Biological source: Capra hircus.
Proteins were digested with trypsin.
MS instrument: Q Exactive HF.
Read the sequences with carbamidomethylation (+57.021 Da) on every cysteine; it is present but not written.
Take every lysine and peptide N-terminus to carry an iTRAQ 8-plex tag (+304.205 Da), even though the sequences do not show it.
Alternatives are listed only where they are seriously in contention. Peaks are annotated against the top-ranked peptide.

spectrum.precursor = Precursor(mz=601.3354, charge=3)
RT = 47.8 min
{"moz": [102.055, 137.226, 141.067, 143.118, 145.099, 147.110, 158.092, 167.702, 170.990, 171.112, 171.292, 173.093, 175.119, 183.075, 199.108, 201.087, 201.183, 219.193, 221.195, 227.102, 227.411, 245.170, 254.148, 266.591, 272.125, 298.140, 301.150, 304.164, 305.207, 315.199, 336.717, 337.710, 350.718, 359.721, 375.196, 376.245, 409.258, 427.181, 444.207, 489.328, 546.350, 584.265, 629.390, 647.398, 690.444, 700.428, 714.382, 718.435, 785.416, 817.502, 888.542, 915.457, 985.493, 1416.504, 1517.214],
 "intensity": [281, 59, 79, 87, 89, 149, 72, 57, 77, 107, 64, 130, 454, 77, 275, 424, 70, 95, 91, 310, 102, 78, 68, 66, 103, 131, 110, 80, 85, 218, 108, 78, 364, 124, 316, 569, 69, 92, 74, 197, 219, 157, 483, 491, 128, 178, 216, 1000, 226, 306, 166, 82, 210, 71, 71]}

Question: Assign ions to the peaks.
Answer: 175.119 is y1 +R, 304.164 is y2 +E, 375.196 is y3 +A, 301.150 is y5(2+) +PE, 714.382 is y6 +L, 785.416 is y7 +A, 985.493 is y9 +AE, 376.245 is b1 +A, 489.328 is b2 +L, 546.350 is b3 +G, 647.398 is b4 +T, 718.435 is b5 +A, 817.502 is b6 +V, 888.542 is b7 +A, 158.092 is y1-NH3, 584.265 is y5-NH3, 629.390 is b4-H2O, 700.428 is b5-H2O, 690.444 is a5, 143.118 is int(LG-CO), 171.112 is int(LG), 173.093 is int(TA), 183.075 is int(AE-H2O), 199.108 is int(PE-CO), 201.087 is int(AE), 227.102 is int(PE), 272.125 is int(AEA), 298.140 is int(PEA), 427.181 is int(PEAE), 102.055 is Imm-E

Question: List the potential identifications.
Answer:
- ALGTAVAEALPEAER, almost certain

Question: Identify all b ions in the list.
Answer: b1, b2, b3, b4, b5, b6 and b7.